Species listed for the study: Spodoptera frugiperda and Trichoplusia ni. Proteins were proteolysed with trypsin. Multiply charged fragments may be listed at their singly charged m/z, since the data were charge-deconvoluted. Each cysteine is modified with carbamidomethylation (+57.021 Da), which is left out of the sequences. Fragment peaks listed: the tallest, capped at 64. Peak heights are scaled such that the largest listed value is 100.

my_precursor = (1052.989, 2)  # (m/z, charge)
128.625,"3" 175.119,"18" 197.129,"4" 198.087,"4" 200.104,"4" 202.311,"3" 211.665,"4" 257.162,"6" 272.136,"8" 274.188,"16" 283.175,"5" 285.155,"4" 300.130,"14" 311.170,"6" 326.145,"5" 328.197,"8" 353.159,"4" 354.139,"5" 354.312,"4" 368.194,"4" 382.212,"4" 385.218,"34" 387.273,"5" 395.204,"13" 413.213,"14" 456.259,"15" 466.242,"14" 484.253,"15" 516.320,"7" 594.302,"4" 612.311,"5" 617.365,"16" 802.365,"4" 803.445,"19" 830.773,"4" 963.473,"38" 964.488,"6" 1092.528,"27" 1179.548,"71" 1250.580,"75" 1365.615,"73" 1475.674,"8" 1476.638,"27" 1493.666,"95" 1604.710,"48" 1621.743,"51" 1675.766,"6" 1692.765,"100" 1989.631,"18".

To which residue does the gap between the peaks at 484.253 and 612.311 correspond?
The two peaks differ by 128.058; this matches glutamine (Q), residue mass 128.059.

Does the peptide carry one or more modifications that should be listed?
The answer is no.

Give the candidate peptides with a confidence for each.
GAGGGLAQQDASECWTEIVR [0.99]

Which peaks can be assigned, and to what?
175.119: y1+, 274.188: y2+, 387.273: y3+, 516.320: y4+, 617.365: y5+, 803.445: y6+, 963.473: y7+, 1092.528: y8+, 1179.548: y9+, 1250.580: y10+, 1365.615: y11+, 1493.666: y12+, 1621.743: y13+, 1692.765: y14+, 300.130: b5+, 413.213: b6+, 484.253: b7+, 612.311: b8+, 257.162: y2-NH3+, 1475.674: y12-H2O+, 1476.638: y12-NH3+, 1604.710: y13-NH3+, 802.365: y13-H2O++, 1675.766: y14-NH3+, 395.204: b6-H2O+, 466.242: b7-H2O+, 594.302: b8-H2O+, 272.136: a5+, 385.218: a6+, 456.259: a7+, 200.104: internal AQ, 285.155: internal GGGL

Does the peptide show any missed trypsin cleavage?
The peptide contains none.

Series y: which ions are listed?
y1, y2, y3, y4, y5, y6, y7, y8, y9, y10, y11, y12, y13 and y14.

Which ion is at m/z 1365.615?
m/z 1365.615 is assigned as y11+, that is, the last 11 residues (DASECWTEIVR), charge 1+.

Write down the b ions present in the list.
b5, b6, b7 and b8.